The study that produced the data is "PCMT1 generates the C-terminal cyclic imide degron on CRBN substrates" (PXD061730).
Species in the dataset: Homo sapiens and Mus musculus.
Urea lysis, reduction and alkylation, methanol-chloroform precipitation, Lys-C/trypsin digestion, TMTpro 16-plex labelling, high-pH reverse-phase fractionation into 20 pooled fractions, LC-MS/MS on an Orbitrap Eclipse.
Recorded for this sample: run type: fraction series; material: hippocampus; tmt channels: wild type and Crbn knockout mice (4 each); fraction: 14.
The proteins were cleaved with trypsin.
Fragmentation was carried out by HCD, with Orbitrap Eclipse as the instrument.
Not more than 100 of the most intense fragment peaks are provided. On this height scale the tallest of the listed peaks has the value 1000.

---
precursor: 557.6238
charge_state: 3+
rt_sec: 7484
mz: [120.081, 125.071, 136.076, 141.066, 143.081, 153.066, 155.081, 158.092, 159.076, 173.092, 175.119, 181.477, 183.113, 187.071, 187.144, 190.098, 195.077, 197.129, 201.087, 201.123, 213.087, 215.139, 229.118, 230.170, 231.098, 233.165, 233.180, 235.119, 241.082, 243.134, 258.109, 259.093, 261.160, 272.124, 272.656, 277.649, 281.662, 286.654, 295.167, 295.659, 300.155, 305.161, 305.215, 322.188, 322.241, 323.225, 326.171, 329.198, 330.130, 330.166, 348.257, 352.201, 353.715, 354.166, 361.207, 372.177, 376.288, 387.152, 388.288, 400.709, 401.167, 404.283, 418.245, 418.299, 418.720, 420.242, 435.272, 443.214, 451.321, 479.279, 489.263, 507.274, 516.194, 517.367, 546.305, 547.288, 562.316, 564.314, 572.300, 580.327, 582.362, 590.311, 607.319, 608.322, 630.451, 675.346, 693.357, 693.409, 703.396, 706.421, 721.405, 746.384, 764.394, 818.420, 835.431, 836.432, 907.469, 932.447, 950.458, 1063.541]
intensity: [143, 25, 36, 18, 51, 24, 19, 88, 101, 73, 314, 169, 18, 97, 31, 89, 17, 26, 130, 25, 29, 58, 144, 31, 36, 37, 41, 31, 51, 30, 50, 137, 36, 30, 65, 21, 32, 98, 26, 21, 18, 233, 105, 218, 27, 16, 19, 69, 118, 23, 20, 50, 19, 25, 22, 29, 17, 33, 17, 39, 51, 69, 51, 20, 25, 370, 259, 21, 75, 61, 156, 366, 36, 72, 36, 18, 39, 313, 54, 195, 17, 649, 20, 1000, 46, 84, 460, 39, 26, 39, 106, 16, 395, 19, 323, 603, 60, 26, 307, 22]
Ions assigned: 175.119 is y1 +R, 322.188 is y2 +F, 435.272 is y3 +I, 564.314 is y4 +E, 693.357 is y5 +E, 764.394 is y6 +A, 835.431 is y7 +A, 950.458 is y8 +D, 1063.541 is y9 +L, 420.242 is b1 +(tmtpro)-D, 507.274 is b2 +S, 608.322 is b3 +T, 721.405 is b4 +L, 836.432 is b5 +D, 907.469 is b6 +A, 158.092 is y1-NH3, 305.161 is y2-NH3, 418.245 is y3-NH3, 546.305 is y4-H2O, 547.288 is y4-NH3, 675.346 is y5-H2O, 746.384 is y6-H2O, 932.447 is y8-H2O, 489.263 is b2-H2O, 590.311 is b3-H2O, 703.396 is b4-H2O, 818.420 is b5-H2O, 479.279 is a2, 580.327 is a3, 693.409 is a4, 143.081 is internal AA, 159.076 is internal DA-CO, 173.092 is internal AE-CO, 187.071 is internal DA, 187.144 is internal TL-CO, 197.129 is internal TL-H2O, 201.087 is internal AE, 201.123 is internal LD-CO, 215.139 is internal TL, 229.118 is internal LD, 231.098 is internal EE-CO, 233.165 is internal IF-CO, 241.082 is internal EE-H2O, 243.134 is internal EI, 258.109 is internal DAA, 259.093 is internal EE, 261.160 is internal IF, 272.124 is internal AAE, 300.155 is internal LDA, 330.130 is internal AEE, 330.166 is internal TLD, 354.166 is internal EEI-H2O, 372.177 is internal EEI, 387.152 is internal DAAE, 401.167 is internal AAEE, 443.214 is internal AEEI, 120.081 is Imm-F, 305.215 is tag ion
ID: (tmtpro)-DSTLDAAEEIFR
Conf.: firm, 99%
Alternative assignments: n/a
Theoretical neutral mass: 1669.8484 Da | Precursor error: +0.7 ppm | Matched intensity: 84% | Backbone bonds with an ion: 11 of 11 | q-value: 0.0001 | Residues whose order the peaks leave open: none